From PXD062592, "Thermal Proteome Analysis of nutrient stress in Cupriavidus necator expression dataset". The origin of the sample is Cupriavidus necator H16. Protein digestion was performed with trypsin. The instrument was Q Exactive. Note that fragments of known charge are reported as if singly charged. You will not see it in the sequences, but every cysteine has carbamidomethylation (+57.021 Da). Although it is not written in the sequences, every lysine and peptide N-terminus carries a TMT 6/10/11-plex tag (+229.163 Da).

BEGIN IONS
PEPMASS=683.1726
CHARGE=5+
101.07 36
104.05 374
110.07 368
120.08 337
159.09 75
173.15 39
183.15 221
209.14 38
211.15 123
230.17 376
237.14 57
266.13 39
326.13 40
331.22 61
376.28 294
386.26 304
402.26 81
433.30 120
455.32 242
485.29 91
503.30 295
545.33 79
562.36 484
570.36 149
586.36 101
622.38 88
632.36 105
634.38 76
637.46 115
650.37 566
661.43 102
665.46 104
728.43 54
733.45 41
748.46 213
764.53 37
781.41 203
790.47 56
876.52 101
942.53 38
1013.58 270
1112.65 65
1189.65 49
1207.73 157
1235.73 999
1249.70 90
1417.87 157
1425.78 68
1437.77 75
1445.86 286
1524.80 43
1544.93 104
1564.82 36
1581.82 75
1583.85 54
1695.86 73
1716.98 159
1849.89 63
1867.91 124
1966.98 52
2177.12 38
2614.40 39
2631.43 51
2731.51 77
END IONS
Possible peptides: {"TATFMPKPIVGDNGSGMHVHQSVWK": "99%"}
Modifications: only the fixed ones
Monoisotopic mass: 3410.8200 Da
Precursor error: +1.9 ppm
Source protein: Glutamine synthetase (glnA1, Q0K990)
Taxon: Cupriavidus necator
Order not shown by the fragments: P6-K7, P8-I9, G11-D12, G16-M17
Annotated peaks: 1235.73 [b7]; 650.37 [b4]; 562.36 [y2]; 230.17 [intact tag]; 104.05 [M immonium]; 110.07 [H immonium]; 120.08 [F immonium]; 503.30 [b3]; 376.28 [y1]; 1445.86 [b9]; 1013.58 [y6]; 455.32 [int(PK)]; 183.15 [int(PI-CO)]; 748.46 [y4]; 781.41 [b5]; 1716.98 [b12]; 1417.87 [a9]; 1207.73 [a7]; 1867.91 [y15]; 211.15 [int(PI)]; 632.36 [b4-H2O]; 665.46 [int(PKPI)]; 1544.93 [b10]; 661.43 [y3]; 876.52 [y5]; 586.36 [int(MPK)]; 485.29 [b3-H2O]; 1249.70 [y8]; 622.38 [a4]; 402.26 [b2]; 545.33 [y2-NH3]; 1437.77 [y10]; 1581.82 [y12]; 159.09 [W immonium]; 1695.86 [y13]; 1112.65 [y7]; 1849.89 [y15-H2O]; 331.22 [b1]; 237.14 [int(HV)]; 1966.98 [y16]; 2631.43 [y20]; 1524.80 [y11]; 326.13 [int(GMH)]; 266.13 [int(HQ)]; 2614.40 [y20-NH3]; 2177.12 [y18]; 209.14 [int(HV-CO)]; 764.53 [int(PKPIV)]; 101.07 [Q immonium]